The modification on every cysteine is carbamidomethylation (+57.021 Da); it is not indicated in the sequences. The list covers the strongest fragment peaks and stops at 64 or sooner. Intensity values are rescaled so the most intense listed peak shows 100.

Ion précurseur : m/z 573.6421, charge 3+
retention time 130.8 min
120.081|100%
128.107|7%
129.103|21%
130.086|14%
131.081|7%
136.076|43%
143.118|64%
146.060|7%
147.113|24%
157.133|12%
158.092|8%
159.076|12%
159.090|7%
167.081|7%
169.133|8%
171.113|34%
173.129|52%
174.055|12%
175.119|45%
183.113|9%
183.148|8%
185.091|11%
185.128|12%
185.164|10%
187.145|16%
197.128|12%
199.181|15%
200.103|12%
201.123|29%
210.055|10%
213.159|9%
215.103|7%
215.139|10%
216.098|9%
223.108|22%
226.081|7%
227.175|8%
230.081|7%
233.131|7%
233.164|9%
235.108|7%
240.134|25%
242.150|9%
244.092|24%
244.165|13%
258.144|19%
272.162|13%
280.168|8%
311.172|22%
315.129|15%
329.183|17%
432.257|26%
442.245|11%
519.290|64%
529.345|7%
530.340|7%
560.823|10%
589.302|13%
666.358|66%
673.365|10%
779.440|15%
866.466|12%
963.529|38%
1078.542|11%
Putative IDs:
* GISAIAQDPSLFSGTVR [almost certain]
Formula: C75H123N21O25; Monoisotopic mass: 1717.8999 Da; Precursor error: +2.7 ppm; Intensity explained: 67%; Backbone bonds with an ion: 10 of 16; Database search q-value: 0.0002; Protein's organism: Caenorhabditis elegans; Observed mass: 1717.904 Da; Order not shown by the fragments: G1-I2, I5-D8, G14-V16
Ion assignments: F immonium = 120.081; y6 = 666.358; y5 = 519.290; a2 = 143.118; internal IS-CO = 173.129; y1 = 175.119; y9 = 963.529; b2 = 171.113; internal IS = 201.123; y4 = 432.257; b3-H2O = 240.134; internal QD = 244.092; b4-H2O = 311.172; b3 = 258.144; b4 = 329.183; internal AQD = 315.129; y7 = 779.440; internal ISA = 272.162; internal PSLFSG = 589.302; internal SA = 159.076; internal AQ = 200.103; y8 = 866.466; internal AI = 185.128; internal AI-CO = 157.133; internal PS = 185.091; internal QD-CO = 216.098; internal IS-H2O = 183.113; y1-NH3 = 158.092; internal SA-CO = 131.081; internal FS = 235.108; internal PS-H2O = 167.081

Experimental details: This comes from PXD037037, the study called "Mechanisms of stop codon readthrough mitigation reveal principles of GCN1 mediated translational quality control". The study's record names Caenorhabditis elegans and Homo sapiens. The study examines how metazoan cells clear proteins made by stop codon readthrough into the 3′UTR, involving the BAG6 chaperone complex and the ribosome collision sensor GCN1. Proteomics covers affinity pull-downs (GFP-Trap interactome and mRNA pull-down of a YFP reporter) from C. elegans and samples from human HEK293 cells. The proteins had been digested by trypsin. Peptides were fragmented with HCD and the spectra were recorded on Q Exactive HF.